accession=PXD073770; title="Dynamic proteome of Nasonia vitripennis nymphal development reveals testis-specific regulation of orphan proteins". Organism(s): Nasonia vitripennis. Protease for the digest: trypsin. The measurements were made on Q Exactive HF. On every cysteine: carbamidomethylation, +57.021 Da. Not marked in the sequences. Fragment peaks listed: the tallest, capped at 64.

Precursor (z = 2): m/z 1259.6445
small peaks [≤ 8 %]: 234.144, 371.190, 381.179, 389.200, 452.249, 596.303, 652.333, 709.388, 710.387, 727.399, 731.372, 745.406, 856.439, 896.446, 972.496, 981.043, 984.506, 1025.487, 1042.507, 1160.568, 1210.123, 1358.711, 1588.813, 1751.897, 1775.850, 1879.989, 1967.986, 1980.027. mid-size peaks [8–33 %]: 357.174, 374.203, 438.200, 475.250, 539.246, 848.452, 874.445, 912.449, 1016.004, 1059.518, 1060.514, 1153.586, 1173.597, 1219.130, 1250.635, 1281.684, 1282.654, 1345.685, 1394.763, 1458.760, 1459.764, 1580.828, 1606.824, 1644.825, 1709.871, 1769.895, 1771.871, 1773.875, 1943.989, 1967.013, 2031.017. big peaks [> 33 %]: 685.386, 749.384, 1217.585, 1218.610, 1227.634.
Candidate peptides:
- VSSTLSGLEGELKGTFYPLTGM(+15.99)SK: 99%
Matched intensity: 84%; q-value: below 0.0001; Neutral mass: 2517.274 Da; Order taken from the database: V1-L5, G7-L8, G10-E11, S23-K24
Fragment annotation:
y2: 234.14
b4-H2O: 357.17
y4-CH4SO: 374.20
y3: 381.18
int SSTL: 389.20
y4: 438.20
y5-CH4SO: 475.25
y5: 539.25
y6: 652.33
y7-CH4SO: 685.39
b8-H2O: 727.40
y7-H2O: 731.37
b8: 745.41
y7: 749.38
y8-CH4SO: 848.45
b9-H2O: 856.44
b9: 874.45
y8: 912.45
y18 2+: 972.50
y19 2+: 1016.00
b11-H2O: 1042.51
y9: 1059.52
b11: 1060.51
y11-CH4SO: 1153.59
y10: 1160.57
b12: 1173.60
y11: 1217.59
parent-CH4SO 2+: 1227.63
parent-H2O 2+: 1250.64
y12-CH4SO: 1281.68
y12: 1345.69
b14: 1358.71
y13-CH4SO: 1394.76
y13: 1458.76
b15: 1459.76
y15-CH4SO: 1580.83
b16-H2O: 1588.81
b16: 1606.82
y15: 1644.83
y16-CH4SO: 1709.87
b17-H2O: 1751.90
b17: 1769.90
y16: 1773.88
y18-CH4SO: 1879.99
y18: 1943.99
y19-CH4SO: 1967.01
b19: 1980.03
y19: 2031.02